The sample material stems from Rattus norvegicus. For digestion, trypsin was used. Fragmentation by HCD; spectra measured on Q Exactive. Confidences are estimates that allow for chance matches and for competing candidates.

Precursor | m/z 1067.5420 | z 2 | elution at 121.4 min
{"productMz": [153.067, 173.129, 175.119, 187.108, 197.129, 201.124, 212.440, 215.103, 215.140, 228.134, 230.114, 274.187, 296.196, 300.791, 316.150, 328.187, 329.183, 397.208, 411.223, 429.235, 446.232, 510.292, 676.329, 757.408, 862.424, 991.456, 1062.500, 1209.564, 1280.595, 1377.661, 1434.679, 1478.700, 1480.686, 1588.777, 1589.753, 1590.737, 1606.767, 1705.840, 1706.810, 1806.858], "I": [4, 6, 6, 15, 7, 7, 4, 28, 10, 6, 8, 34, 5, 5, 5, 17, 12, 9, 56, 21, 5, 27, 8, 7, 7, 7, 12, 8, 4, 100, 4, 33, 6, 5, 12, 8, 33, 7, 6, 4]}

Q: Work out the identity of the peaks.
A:
y_1 +R: 175.119
y_2 +V: 274.187
y_4 +GD: 446.232
y_6 +TE: 676.329
y_8 +SV: 862.424
y_9 +E: 991.456
y_10 +A: 1062.500
y_11 +F: 1209.564
y_12 +A: 1280.595
y_13 +P: 1377.661
y_14 +T: 1478.700
y_15 +Q: 1606.767
y_16 +V: 1705.840
y_17 +T: 1806.858
b_2 +DV: 215.103
b_3 +I: 328.187
b_4 +T: 429.235
b_7 +VQT: 757.408
y_15-18: 1588.777
y_15-17: 1589.753
b_4-18: 411.223
b_5-18: 510.292
a_2: 187.108
int(TV-28): 173.129
int(IT-18): 197.129
int(TV): 201.124
int(IT): 215.140
int(VQ): 228.134
int(QT): 230.114
int(ESV): 316.150
int(TVQ): 329.183

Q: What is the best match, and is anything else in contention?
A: DVITVQTPAFAESVTEGDVR
Match probability: 99%

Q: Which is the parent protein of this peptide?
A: Dihydrolipoyllysine-residue succinyltransferase component of 2-oxoglutarate dehydrogenase complex, mitochondrial (Dlst, Q01205), residues 70 to 89.